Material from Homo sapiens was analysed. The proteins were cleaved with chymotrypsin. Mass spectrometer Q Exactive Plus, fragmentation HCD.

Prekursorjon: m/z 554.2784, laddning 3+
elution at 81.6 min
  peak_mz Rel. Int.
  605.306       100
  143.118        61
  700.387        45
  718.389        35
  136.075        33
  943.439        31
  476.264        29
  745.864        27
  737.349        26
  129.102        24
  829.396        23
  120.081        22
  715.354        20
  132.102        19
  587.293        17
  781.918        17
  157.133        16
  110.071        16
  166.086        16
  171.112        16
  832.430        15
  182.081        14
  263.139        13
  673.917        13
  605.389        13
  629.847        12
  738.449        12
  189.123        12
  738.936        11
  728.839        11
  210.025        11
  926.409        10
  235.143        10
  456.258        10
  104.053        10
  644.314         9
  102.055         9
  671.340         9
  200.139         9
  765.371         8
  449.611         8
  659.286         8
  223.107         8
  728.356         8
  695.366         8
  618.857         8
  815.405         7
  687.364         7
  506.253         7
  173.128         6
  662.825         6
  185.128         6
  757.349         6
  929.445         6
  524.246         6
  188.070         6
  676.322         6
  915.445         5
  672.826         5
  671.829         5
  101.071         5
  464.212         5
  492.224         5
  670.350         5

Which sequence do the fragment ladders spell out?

Precursor record: m/z 554.2784 | charge 3+ | neutral mass 1659.813 Da.

For the y series, read from the C-terminus and start from water plus a proton (19.018):
y1 132.102: +113.084 = L/I
y2 189.123: +57.021 = G
y4 476.264: +287.141 = tentatively M + R, or T + W, order unknown
y5 605.306: +129.042 = E
y6 718.389: +113.083 = L/I
y7 832.430: +114.041 = N
Between the last y ion and the whole peptide (MH+): 828.39 = a gap of unknown composition

b series (read from the N-terminus; start 1.007, a proton):
b2 171.112: +170.105 = tentatively A + V, or G + L/I, order unknown
b4 456.258: +285.146 = tentatively E + R, or V + W, order unknown
b5 587.293: +131.035 = M
b6 644.314: +57.021 = G
b7 715.354: +71.040 = A
b8 829.396: +114.042 = N
b9 943.439: +114.043 = N

Result: <170.105><285.146>MGANNLE<287.141>GL, incomplete where a mass is shown. Read L as L or I.

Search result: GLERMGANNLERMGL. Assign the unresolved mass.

Gap 170.105 -> GL (170.106)
Gap 285.146 -> ER (285.144)
Gap 287.141 -> RM (287.142)
The whole peptide comes to 1659.818 Da, against 1659.813 measured.

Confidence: 99%
Assignments: imm E = 102.055, imm M = 104.053, y1 = 132.102, a2 = 143.118, b2 = 171.112, y2 = 189.123, b4 = 456.258, y4 = 476.264, b5 = 587.293, y5 = 605.306, b6 = 644.314, b12-NH3²⁺ = 662.825, b12²⁺ = 671.340, y12-NH3²⁺ = 672.826, b7 = 715.354, y6 = 718.389, y13-NH3²⁺ = 737.349, y13²⁺ = 745.864, b14²⁺ = 765.371, y7-NH3 = 815.405, b8 = 829.396, y7 = 832.430, a9 = 915.445, b9-NH3 = 926.409, y8-NH3 = 929.445, b9 = 943.439